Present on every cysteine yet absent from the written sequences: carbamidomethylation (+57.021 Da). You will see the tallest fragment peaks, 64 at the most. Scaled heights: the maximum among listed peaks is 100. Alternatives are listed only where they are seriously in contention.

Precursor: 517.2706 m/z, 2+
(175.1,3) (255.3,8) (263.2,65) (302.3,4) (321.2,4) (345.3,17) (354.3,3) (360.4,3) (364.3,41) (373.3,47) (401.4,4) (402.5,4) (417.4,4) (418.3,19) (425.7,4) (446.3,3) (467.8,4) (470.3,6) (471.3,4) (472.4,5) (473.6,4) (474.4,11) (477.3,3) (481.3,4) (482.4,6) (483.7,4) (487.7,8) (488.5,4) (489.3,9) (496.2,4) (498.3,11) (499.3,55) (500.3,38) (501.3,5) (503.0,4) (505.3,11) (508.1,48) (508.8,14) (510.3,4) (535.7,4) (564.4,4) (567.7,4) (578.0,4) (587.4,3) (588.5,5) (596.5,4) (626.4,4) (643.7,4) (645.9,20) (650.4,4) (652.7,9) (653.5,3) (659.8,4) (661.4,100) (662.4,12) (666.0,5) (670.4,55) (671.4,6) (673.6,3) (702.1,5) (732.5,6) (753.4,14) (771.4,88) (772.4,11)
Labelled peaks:
y2 263.2
y3 364.3
y4 477.3
y5 564.4
y6 661.4
y7 732.5
b3 302.3
b4 373.3
b5 470.3
b7 670.4
b8 771.4
b8-H2O 753.4
a4 345.3
precursor-H2O 2+ 508.1
y6 iso1 662.4
b7 iso1 671.4
b8 iso1 772.4
Peptide matches:
* GPFAPSLTPF | confident
Modified residues: none | Elemental formula: C51H72N10O13 | Theoretical neutral mass: 1032.5280 Da | Error: -1.3 ppm | Share of listed intensity explained: 60% | Cleavages seen: 6 of 9 | Measured neutral mass: 1032.527 Da | Order taken from the database: G1-F3, P9-F10

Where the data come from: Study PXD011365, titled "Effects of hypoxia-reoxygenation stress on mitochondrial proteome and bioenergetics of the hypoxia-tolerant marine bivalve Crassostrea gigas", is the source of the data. This one is from Magallana gigas. Recorded for this sample: material: gill mitochondria; extract: phosphoprotein-enriched mitochondrial proteins. The protease used was trypsin. The peptide ions were fragmented by CID. Fragment masses are of low resolution, good to about 0.5 m/z.